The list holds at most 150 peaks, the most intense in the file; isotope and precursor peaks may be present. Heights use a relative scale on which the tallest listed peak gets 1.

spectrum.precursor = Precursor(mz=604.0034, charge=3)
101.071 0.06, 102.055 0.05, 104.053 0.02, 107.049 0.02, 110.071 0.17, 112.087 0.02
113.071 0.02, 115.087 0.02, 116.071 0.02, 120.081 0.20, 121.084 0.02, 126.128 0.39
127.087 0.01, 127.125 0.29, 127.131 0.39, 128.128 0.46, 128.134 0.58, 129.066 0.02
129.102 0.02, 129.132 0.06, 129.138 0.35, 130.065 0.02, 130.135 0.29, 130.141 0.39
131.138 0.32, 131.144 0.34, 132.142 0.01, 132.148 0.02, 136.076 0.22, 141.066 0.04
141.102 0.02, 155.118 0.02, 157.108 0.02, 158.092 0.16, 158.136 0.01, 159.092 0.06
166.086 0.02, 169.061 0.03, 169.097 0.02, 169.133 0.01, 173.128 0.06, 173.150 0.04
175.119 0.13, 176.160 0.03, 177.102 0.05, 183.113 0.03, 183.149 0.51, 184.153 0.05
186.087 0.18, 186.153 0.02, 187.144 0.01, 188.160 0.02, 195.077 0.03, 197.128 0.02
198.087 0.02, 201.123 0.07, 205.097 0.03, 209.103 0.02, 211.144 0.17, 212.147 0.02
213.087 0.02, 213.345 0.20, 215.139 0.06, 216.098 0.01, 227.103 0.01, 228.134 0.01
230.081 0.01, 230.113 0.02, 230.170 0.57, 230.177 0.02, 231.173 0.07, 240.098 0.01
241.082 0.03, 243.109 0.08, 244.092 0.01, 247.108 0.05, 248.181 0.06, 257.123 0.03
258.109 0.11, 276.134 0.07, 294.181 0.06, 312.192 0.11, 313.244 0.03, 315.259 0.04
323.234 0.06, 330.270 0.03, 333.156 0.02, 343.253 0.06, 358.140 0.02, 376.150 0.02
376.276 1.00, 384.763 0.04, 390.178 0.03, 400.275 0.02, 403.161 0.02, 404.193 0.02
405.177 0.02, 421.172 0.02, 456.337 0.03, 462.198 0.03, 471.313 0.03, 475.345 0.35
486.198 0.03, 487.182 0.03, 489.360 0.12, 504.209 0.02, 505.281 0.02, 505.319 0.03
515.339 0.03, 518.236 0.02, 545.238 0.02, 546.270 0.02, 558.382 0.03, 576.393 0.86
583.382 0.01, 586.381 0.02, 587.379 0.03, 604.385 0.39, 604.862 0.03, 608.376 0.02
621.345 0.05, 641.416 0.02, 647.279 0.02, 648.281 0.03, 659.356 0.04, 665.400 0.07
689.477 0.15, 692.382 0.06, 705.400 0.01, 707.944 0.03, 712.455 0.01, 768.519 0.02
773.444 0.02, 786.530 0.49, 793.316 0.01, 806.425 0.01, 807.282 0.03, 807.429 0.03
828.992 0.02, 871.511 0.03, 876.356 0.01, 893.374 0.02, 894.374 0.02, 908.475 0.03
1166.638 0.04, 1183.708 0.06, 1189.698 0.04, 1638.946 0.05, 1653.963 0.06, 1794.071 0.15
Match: NAGFQEYTIPITVK(+229.16)
Confidence: confident, 99%
Mods: a TMT 6/10/11-plex tag on K14; Elemental formula: C81[13C]4H133N18[15N]O24; Mass error: +0.5 ppm; Explained intensity: 75%; Bond coverage: 10 of 13; Taxon: Homo sapiens; Precursor neutral mass: 1808.988 Da
Assignments: 101.071 -> Imm-Q; 102.055 -> Imm-E; 120.081 -> Imm-F; 121.084 -> Imm-F isotope; 126.128 -> reporter ion; 127.125 -> reporter ion; 127.131 -> reporter ion; 128.128 -> reporter ion; 128.134 -> reporter ion; 129.066 -> int. AG; 129.132 -> reporter ion; 129.138 -> reporter ion; 130.135 -> reporter ion; 130.141 -> reporter ion; 131.138 -> reporter ion; 131.144 -> reporter ion; 132.142 -> reporter ion isotope; 132.148 -> reporter ion isotope; 136.076 -> Imm-Y; 158.092 -> a2; 169.061 -> b2-17; 173.128 -> int. TV-28; 177.102 -> int. GF-28; 183.113 -> int. TV-18; 183.149 -> int. IP-28; 184.153 -> int. IP-28 isotope; 186.087 -> b2; 187.144 -> int. TI-28; 197.128 -> int. TI-18; 201.123 -> int. TV; 205.097 -> int. GF; 211.144 -> int. IP; 212.147 -> int. IP isotope; 215.139 -> int. TI; 230.113 -> int. QE-28; 230.170 -> whole tag; 231.173 -> whole tag isotope; 240.098 -> int. QE-18; 243.109 -> b3; 258.109 -> int. QE; 276.134 -> int. FQ; 294.181 -> int. TIP-18; 312.192 -> int. TIP; 333.156 -> int. GFQ; 376.276 -> y1; 384.763 -> y5-18^2+; 390.178 -> b4; 403.161 -> int. QEY-18; 404.193 -> int. AGFQ; 405.177 -> int. FQE; 421.172 -> int. QEY; 462.198 -> int. GFQE; 475.345 -> y2; 518.236 -> b5; 558.382 -> y3-18; 576.393 -> y3; 647.279 -> b6; 689.477 -> y4; 768.519 -> y5-18; 786.530 -> y5; 793.316 -> b7-17; 893.374 -> b8-18; 894.374 -> b8-18 isotope

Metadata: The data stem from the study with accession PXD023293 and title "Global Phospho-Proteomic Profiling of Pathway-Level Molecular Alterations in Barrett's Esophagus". Species: Homo sapiens. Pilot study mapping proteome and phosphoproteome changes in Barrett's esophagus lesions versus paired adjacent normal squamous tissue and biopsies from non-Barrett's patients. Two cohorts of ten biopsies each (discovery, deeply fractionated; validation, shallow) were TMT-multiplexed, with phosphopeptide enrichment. Sample details: material: esophageal biopsy; multiplexed: Barrett's esophagus, paired adjacent normal and non-Barrett's control biopsies. Digested with trypsin. Instrument used: Q Exactive HF-X. Processing: isotope clusters collapsed and converted to charge 1; other peaks left as measured.